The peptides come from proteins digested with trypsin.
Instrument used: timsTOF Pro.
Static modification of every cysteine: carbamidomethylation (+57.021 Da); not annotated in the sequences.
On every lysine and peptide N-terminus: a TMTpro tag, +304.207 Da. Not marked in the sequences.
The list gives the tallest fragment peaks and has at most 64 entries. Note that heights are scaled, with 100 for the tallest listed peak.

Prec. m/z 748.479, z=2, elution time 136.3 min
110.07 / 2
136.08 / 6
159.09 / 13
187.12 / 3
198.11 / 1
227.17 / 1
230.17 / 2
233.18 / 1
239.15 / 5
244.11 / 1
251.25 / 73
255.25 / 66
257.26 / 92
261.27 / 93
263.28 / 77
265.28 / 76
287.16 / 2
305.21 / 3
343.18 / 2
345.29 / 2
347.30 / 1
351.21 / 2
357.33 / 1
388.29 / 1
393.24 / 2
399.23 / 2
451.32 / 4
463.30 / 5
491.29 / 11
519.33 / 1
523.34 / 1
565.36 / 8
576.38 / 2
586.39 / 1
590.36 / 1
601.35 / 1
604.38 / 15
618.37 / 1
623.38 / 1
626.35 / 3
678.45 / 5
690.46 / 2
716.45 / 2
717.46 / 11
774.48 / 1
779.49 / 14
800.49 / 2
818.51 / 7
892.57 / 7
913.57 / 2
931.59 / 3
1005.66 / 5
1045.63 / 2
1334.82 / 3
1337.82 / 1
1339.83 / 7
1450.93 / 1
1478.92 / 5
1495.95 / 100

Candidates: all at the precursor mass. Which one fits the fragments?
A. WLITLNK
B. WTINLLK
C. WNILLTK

Result: A, WLITLNK.

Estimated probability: 99%
Assigned peaks: cleaved tag 305.21; y1+ 451.32; a1+ 463.30; b1+ 491.29; y2+ 565.36; a2+ 576.38; b2+ 604.38; y3+ 678.45; b3+ 717.46; y4+ 779.49; b4-H2O+ 800.49; b4+ 818.51; y5+ 892.57; b5+ 931.59; y6+ 1005.66; b6+ 1045.63; parent+ 1495.95